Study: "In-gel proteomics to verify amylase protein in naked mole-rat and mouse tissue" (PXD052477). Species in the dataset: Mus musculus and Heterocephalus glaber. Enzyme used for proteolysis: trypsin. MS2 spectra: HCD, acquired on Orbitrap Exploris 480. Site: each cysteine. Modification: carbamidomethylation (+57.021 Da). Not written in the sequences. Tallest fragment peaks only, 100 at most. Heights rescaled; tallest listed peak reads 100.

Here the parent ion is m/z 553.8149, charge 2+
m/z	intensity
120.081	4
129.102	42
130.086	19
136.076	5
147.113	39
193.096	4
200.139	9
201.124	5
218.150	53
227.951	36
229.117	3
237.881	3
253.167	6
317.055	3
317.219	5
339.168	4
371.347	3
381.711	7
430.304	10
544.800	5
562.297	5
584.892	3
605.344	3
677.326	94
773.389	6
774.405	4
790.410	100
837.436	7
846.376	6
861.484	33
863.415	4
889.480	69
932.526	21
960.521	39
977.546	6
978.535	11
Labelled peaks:
ion	m/z
b6	790.410
b5	677.326
b7	889.480
y2	218.150
y1-H2O	129.102
y1	147.113
b8	960.521
a7	861.484
a8	932.526
y1-NH3	130.086
y4	430.304
y2-H2O	200.139
y7	837.436
b2-NH3	253.167
b6-NH3	773.389
y2-NH3	201.124
b4	562.297
immonium Y	136.076
y3	317.219
b5 2+	339.168
int DL	229.117
Proposed peptides:
- LRYEDLVAK	99%
Modified residues: none | Calculated mass: 1105.6132 Da | Mass error: +1.9 ppm | Matched intensity: 85% | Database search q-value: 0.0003 | Neutral mass: 1105.615 Da